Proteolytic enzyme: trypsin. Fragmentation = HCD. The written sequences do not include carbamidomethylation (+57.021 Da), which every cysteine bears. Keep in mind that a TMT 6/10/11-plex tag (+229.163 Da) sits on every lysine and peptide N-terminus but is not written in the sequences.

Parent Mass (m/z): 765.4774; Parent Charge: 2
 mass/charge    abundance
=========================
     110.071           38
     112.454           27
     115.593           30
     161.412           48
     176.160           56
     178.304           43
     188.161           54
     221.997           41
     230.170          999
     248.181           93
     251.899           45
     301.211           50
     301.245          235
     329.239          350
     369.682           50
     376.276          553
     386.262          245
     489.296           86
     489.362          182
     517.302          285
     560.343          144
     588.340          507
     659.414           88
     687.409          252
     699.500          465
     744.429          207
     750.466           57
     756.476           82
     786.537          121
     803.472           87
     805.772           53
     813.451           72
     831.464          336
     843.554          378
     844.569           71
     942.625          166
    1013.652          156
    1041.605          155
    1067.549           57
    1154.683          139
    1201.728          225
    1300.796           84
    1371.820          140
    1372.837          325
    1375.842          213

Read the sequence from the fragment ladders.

The precursor appears at m/z 765.4774 with charge 2+; its neutral mass is 1528.940 Da.

Reading the y ions from the C-terminus, with water plus a proton (19.018) as the start:
y1 376.276: +357.258 = K(+229.16)
y2 489.362: +113.086 = L/I
y4 699.500: +210.138 = possibly L/I + P (order not shown)
y5 786.537: +87.037 = S
y6 843.554: +57.017 = G
y7 942.625: +99.071 = V
y8 1013.652: +71.027 = A
y10 1201.728: +188.076 = possibly G + M, or S + T (order not shown)
The last y ion falls 328.22 short of MH+, which corresponds to V with the terminal +229.16

b ions, from the N-terminus, starting at a proton (1.007):
b1 329.239: +328.232 = V with the terminal +229.16
b2 386.262: +57.023 = G
b3 517.302: +131.040 = M
b4 588.340: +71.038 = A
b5 687.409: +99.069 = V
b6 744.429: +57.020 = G
b7 831.464: +87.035 = S
b9 1041.605: +210.141 = possibly L/I + P (order not shown)
b10 1154.683: +113.078 = L/I
MH+ minus water minus the last b ion: 357.25 = K(+229.16)

What the steps support is VGMAVGS[gap 210.141]LK; they leave the rest open. Leu and Ile weigh the same, so both are written L.

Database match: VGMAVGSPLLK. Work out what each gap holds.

210.141 = PL (calculated 210.137)
Peptide mass: 1528.942 Da (calculated).

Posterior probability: 0.99
Fragment annotation: 376.276 [y1]; 489.362 [y2]; 699.500 [y4]; 786.537 [y5]; 843.554 [y6]; 942.625 [y7]; 1013.652 [y8]; 1201.728 [y10]; 329.239 [b1]; 386.262 [b2]; 517.302 [b3]; 588.340 [b4]; 687.409 [b5]; 744.429 [b6]; 831.464 [b7]; 1041.605 [b9]; 1154.683 [b10]; 813.451 [b7-H2O]; 301.245 [a1]; 560.343 [a4]; 659.414 [a5]; 803.472 [a7]; 756.476 [precursor-H2O²⁺]; 230.170 [tag ion]